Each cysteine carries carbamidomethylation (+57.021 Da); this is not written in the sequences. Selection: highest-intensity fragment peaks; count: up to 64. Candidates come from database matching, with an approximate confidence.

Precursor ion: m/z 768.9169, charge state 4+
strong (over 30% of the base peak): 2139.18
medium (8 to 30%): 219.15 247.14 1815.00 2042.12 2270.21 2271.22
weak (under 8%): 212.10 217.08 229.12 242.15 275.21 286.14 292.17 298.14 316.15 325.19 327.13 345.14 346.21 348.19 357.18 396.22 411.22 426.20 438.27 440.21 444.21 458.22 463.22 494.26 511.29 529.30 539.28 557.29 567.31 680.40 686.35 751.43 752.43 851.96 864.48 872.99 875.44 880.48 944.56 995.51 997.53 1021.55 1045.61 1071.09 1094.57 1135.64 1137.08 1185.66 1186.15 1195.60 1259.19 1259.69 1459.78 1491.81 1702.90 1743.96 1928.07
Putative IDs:
* AGIDTVFVMPNLAPRPVVTVDEALEYKK (99%)
Elemental formula: C140H226N34O41S; Theoretical neutral mass: 3071.6365 Da; Bond coverage: 18 of 27; Measured neutral mass: 3071.638 Da; Order not shown by the fragments: A1-I3, F7-V8, P14-T19
Fragment ions:
y2 275.21
y3 438.27
y4 567.31
y5 680.40
y6 751.43
y7 880.48
y8 995.51
y9 1094.57
y15 1743.96
y16 1815.00
y17 1928.07
y18 2042.12
y19 2139.18
y20 2270.21
b3 242.15
b4 357.18
b5 458.22
b6 557.29
b5-H2O 440.21
b6-H2O 539.28
b7-H2O 686.35
a6 529.30
DT internal 217.08
VF-CO internal 219.15
ID internal 229.12
VF internal 247.14
GID internal 286.14
YK internal 292.17
DTV-H2O internal 298.14
DTV internal 316.15
PNL internal 325.19
VFV internal 346.21
TVF internal 348.19
PNLA internal 396.22
DTVF internal 463.22

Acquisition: The sample is from Sordaria macrospora. Experimental condition: strain: R19027 (wild type); genotype: wild type; genome: PRJNA391581; material: mycelium; time: 7 days; medium: BMM liquid medium; method: trypsin digestion, pH 8. Enzymatic digestion was performed using trypsin.